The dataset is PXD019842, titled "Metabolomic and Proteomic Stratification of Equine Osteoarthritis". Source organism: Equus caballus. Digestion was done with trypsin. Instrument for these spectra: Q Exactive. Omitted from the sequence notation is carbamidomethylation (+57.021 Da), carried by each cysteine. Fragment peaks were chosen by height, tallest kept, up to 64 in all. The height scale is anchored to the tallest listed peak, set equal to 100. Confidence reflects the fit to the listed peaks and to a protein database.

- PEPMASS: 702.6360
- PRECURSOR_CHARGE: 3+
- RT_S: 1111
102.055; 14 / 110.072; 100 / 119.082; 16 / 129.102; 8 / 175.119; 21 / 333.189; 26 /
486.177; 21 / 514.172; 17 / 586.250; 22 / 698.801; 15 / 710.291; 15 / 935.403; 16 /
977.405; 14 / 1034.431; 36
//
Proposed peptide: TCDHPVPQHGGPSCAGDASR
Confidence: strong, 90%
Mods: only the fixed ones
Matched intensity: 89%
Bonds covered: 7 of 19
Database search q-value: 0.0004
Species: Equus caballus
Fragment ions:
| m/z | ion |
|---|---|
| 110.072 | imm(H) |
| 175.119 | y1 |
| 333.189 | y3 |
| 486.177 | a4 |
| 514.172 | b4 |
| 586.250 | y12^2 |
| 698.801 | y14^2 |
| 710.291 | b6 |
| 935.403 | b8 |
| 977.405 | y10 |
| 1034.431 | y11 |